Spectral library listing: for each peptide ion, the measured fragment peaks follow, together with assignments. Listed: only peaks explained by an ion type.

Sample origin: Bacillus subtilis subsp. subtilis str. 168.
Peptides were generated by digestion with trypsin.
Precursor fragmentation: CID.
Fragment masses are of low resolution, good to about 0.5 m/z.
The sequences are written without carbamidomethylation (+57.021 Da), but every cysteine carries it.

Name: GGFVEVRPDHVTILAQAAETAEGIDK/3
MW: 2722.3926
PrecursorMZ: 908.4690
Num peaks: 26
548.00 10 b10(2+)
632.36 13 y6
695.70 27 b13-H2O(2+)
733.49 8 y7
761.18 63 b14(2+)
796.71 66 b15(2+)
860.73 45 b16(2+)
862.58 15 y8
863.57 7 y8 isotope
896.23 100 b17(2+)
931.78 20 b18(2+)
933.38 36 y9
934.49 13 y9 isotope
957.67 8 b9
996.24 22 b19(2+)
1004.68 27 y10
1046.79 18 b20(2+)
1073.09 8 b21-H2O(2+)
1132.49 21 y11
1146.91 28 b22(2+)
1182.59 12 y22(2+)
1203.79 23 y12
1231.95 36 y23(2+) or b24(2+)
1289.19 8 b25(2+)
1316.79 15 y13
1317.71 6 y13 isotope
Match probability: 99%

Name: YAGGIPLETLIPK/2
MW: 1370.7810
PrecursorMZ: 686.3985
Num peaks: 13
244.17 3 y2
349.13 4 b4
434.31 21 a5
455.82 4 y8(2+)
462.26 26 b5
677.61 2 p-H2O(2+)
910.66 100 y8
911.64 12 y8 isotope
1015.77 2 b10
1128.71 9 b11
1129.78 1 b11 isotope
1137.79 7 y11
1138.84 1 y11 isotope
Match probability: 99%

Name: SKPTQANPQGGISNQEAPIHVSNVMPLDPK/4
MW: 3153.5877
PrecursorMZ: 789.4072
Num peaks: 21
244.09 21 y2
569.41 18 y5
700.18 17 y6
724.08 35 y13(2+)
727.31 32 b7
755.21 32 b15(2+)
759.51 46 y14(2+)
810.46 85 y23(3+) or b16-H2O(2+)
855.14 16 b17(2+)
888.28 21 y16(2+)
945.28 25 y17(2+)
952.50 14 b9
971.44 29 b28(3+)
974.66 38 y28-H2O(3+)
980.89 71 y28(3+)
988.81 74 y18(2+)
991.65 100 b10-H2O
992.59 67 b10-H2O isotope
1102.35 49 y21(2+)
1179.79 15 b12
1293.87 18 b25(2+)
Match probability: 99%

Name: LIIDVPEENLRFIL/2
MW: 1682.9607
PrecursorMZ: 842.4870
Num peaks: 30
455.27 8 b4
526.34 6 a5
548.48 6 y4
554.32 20 b5
555.45 3 b5 isotope
565.95 5 y9(2+)
661.54 3 y5
663.98 13 y11-H2O(2+)
720.54 49 b12(2+) or y12-H2O(2+)
729.58 7 y12(2+)
775.52 6 y6
777.09 39 b13(2+) or y13-H2O(2+)
886.56 4 y7-H2O
904.54 4 y7
1005.46 3 b9-H2O
1033.63 7 y8
1034.64 4 y8 isotope
1112.60 4 y9-H2O
1119.71 6 b10-NH3
1120.66 4 b10-NH3 isotope
1130.66 100 y9
1131.68 36 y9 isotope
1136.65 5 b10
1229.80 6 y10
1230.81 3 y10 isotope
1292.82 7 b11
1293.95 2 b11 isotope
1344.82 6 y11
1345.83 3 y11 isotope
1457.80 4 y12
Match probability: 99%